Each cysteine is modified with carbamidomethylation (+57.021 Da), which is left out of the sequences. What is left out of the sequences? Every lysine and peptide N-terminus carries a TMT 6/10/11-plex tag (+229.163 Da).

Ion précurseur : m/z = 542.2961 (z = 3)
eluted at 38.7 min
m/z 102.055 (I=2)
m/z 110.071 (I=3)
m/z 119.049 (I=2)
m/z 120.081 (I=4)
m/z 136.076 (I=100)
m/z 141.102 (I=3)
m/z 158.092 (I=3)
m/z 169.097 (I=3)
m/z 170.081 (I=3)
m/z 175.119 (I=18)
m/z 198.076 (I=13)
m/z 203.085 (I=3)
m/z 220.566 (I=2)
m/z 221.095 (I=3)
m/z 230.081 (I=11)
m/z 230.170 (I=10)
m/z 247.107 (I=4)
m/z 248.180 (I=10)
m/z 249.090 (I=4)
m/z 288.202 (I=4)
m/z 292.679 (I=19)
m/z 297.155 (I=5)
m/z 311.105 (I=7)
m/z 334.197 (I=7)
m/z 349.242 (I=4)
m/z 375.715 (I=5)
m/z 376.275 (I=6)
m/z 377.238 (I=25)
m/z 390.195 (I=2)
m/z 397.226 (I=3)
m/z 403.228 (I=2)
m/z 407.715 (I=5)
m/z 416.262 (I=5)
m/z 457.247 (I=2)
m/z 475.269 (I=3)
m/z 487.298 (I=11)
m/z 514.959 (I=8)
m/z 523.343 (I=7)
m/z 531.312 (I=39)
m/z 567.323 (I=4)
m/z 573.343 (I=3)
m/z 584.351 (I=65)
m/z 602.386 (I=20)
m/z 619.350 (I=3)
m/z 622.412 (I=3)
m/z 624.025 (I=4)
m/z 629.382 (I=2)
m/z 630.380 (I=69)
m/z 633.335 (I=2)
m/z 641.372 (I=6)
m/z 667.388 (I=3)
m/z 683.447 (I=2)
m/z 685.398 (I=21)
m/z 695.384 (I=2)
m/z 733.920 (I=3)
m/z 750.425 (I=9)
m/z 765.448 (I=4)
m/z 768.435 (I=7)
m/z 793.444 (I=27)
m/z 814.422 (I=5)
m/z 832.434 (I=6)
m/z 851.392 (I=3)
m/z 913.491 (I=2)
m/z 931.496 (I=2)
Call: FPGVYM[+15.9949]TPAQIR (confidence 99%)
Modifications: oxidation on M6; Formula: C72[13C]4H118N17[15N]O19S; Calculated mass: 1623.8646 Da; Backbone bonds with an ion: 10 of 11; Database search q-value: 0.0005; Protein's organism: Oceanidesulfovibrio marinus; Order taken from the database: P2-G3
Annotation: 175.119: y1+, 288.202: y2+, 416.262: y3+, 487.298: y4+, 584.351: y5+, 292.679: y5++, 685.398: y6+, 832.434: y7+, 377.238: b1+, 531.312: b3+, 630.380: b4+, 793.444: b5+, 158.092: y1-NH3+, 567.323: y5-NH3+, 667.388: y6-H2O+, 334.197: y6-H2O++, 768.435: y7-CH4SO+, 814.422: y7-H2O+, 407.715: y7-H2O++, 931.496: y8-CH4SO+, 349.242: a1+, 602.386: a4+, 765.448: a5+, 141.102: int. PA-CO, 169.097: int. PA, 221.095: int. M[+15.9949]T-CO, 249.090: int. M[+15.9949]T, 297.155: int. PAQ, 311.105: int. YM[+15.9949], 120.081: imm F, 136.076: imm Y, 230.170: whole tag

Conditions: Source species: Oceanidesulfovibrio marinus. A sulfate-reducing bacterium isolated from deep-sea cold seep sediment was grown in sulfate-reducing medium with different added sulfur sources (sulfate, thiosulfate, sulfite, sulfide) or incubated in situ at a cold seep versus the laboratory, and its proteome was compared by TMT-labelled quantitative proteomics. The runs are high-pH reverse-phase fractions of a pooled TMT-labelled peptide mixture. Recorded for this sample: run type: fraction series; strain: CS1; material: cells. Digestion of the proteins employed trypsin. These are HCD spectra acquired on Q Exactive Plus.